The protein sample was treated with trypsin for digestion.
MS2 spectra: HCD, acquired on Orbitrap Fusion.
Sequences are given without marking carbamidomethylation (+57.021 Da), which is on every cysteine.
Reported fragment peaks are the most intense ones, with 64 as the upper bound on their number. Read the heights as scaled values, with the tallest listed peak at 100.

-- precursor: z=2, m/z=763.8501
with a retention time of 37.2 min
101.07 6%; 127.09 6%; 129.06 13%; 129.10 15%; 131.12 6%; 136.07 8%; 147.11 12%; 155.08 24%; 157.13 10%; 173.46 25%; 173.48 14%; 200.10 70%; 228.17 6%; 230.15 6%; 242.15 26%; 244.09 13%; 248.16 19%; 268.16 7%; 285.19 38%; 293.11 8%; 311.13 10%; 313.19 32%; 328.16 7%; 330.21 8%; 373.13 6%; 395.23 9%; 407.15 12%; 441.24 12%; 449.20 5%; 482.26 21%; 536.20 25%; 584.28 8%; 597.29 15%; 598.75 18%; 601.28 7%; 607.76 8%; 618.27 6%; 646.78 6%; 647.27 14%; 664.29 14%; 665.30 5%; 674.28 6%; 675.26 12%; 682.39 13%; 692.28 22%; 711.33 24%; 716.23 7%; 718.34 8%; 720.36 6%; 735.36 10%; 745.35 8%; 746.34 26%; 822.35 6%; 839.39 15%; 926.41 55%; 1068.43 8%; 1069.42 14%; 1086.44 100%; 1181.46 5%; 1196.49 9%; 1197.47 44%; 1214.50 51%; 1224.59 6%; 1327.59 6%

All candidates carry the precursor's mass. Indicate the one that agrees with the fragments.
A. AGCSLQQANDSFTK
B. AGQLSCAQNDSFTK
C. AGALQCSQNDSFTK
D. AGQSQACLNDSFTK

Select C (AGALQCSQNDSFTK).

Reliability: very high
Ions assigned:
  101.07 a2+
  129.06 b2+
  129.10 y1-H2O+
  147.11 y1+
  200.10 b3+
  230.15 y2-H2O+
  242.15 int LQ
  248.16 y2+
  285.19 a4+
  313.19 b4+
  395.23 y3+
  441.24 b5+
  482.26 y4+
  597.29 y5+
  598.75 y10-H2O++
  601.28 b6+
  607.76 y10++
  664.29 y11++
  711.33 y6+
  822.35 y7-NH3+
  839.39 y7+
  926.41 y8+
  1068.43 y9-H2O+
  1069.42 y9-NH3+
  1086.44 y9+
  1196.49 y10-H2O+
  1197.47 y10-NH3+
  1214.50 y10+
  1327.59 y11+